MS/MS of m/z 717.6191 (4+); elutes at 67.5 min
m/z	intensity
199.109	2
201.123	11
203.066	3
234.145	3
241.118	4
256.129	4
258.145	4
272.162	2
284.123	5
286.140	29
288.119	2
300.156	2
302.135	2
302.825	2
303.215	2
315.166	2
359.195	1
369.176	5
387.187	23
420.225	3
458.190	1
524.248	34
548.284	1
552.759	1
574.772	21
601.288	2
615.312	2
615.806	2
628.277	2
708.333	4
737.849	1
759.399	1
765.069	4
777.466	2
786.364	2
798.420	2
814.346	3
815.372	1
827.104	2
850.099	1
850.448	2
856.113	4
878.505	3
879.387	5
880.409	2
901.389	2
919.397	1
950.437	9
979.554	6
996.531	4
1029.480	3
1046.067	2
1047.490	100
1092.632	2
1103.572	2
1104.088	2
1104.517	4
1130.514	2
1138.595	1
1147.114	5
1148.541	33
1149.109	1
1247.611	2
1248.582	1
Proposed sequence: DSVSSVSDVSQYRVEHLTTFVLDRK [strong]
Formula: C124H199N35O43
Calculated monoisotopic mass: 2866.4461 Da
Precursor error: +0.4 ppm
Matched intensity: 12%
Stretches of unproven order: D1-S2, S5-V6, S10-H16, F20-D23, R24-K25
Ions assigned: 203.066 (b2), 284.123 (b3-H2O), 302.135 (b3), 303.215 (y2), 458.190 (b5-H2O), 765.069 (y19(3+)), 777.466 (y6), 827.104 (y21(3+)), 856.113 (y22(3+)), 878.505 (y7), 979.554 (y8), 996.531 (y16(2+)), 1046.067 (y17(2+)), 1092.632 (y9), 1103.572 (y18(2+)), 1138.595 (y19-NH3(2+)), 1147.114 (y19(2+))

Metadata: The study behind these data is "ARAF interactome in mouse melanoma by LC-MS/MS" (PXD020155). Species of origin: Mus musculus. Sample conditions: strain: NRAS-mutated mouse melanoma cells; material: cultured melanoma cells; medium: HAM F-12 with 10% fetal bovine serum; extract: anti-ARAF immunoprecipitation, on-bead tryptic digest. Protease used: trypsin. Fragment spectra were generated by HCD and measured on Q Exactive HF-X.